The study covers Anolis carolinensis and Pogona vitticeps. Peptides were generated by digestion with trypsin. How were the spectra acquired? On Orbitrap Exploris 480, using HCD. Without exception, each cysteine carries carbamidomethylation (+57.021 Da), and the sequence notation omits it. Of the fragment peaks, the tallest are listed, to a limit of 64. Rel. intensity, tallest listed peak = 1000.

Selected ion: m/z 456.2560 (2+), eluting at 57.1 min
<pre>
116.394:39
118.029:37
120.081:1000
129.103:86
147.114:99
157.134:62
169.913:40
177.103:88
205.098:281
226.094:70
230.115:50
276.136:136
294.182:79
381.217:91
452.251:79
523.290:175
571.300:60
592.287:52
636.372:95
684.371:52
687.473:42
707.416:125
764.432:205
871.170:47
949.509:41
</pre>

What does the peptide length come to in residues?
Its length is 9 residues.

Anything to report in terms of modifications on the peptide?
No, nothing to report.

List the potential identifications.
1. FGALAASFK (prob. 0.99)

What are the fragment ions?
120.081 -> imm F; 129.103 -> y1-H2O; 147.114 -> y1; 177.103 -> a2; 205.098 -> b2; 230.115 -> int. AAS; 276.136 -> b3; 294.182 -> y2; 381.217 -> y3; 452.251 -> y4; 523.290 -> y5; 636.372 -> y6; 707.416 -> y7; 764.432 -> y8

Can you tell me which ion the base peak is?
The m/z 120.081 peak is imm F, meaning the immonium ion of phenylalanine.